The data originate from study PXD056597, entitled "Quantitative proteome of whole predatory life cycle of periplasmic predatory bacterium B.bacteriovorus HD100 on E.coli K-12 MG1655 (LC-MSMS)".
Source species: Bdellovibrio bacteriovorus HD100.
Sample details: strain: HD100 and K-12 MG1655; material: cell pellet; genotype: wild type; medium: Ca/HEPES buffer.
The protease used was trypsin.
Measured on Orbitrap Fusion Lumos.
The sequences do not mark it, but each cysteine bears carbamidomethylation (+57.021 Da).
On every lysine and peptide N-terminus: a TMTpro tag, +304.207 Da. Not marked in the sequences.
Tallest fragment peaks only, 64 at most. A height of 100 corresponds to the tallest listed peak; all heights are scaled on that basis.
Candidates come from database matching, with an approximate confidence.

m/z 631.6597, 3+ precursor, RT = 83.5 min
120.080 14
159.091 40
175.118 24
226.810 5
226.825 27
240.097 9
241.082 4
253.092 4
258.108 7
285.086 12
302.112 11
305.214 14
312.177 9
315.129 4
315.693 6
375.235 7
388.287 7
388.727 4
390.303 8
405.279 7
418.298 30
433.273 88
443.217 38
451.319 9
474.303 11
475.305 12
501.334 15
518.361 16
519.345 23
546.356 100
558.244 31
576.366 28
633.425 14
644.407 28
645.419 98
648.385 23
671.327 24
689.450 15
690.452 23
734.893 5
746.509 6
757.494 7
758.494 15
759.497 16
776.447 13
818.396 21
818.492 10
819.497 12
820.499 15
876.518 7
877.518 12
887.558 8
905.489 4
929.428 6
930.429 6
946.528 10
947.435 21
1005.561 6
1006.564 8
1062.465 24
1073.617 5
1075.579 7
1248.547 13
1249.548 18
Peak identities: 175.118: y(1) +R | 312.177: y(2) +H | 443.217: y(3) +M | 558.244: y(4) +D | 671.327: y(5) +I | 818.396: y(6) +F | 947.435: y(7) +E | 1062.465: y(8) +D | 1248.547: y(9) +W | 433.273: b(1) +Q | 546.356: b(2) +I | 645.419: b(3) +V | 946.528: b(5) +WD | 1075.579: b(6) +E | 929.428: y(7)-H2O | 405.279: a(1) | 518.361: a(2) | 302.112: WD internal | 120.080: F immonium | 159.091: W immonium | 305.214: intact tag | 930.429: y(7)-H2O+i | 1249.548: y(9)+i
First choice: QIVWDEFIDMHR
Chance of being right: 99%
Mods: only the fixed ones; Backbone bonds with an ion: 11 of 11; Source protein: diphosphomevalonate decarboxylase (Bd1629, Q6MMJ9); Residues: 235-246; Species: Bdellovibrio bacteriovorus
Another precursor seems to contribute: LTGLEGEQLGIVSLR [z=3] - 375.235: y(3) | 474.303: y(4) | 519.345: b(2) | 576.366: b(3) | 644.407: y(6) | 689.450: b(4) | 757.494: y(7) | 818.492: b(5)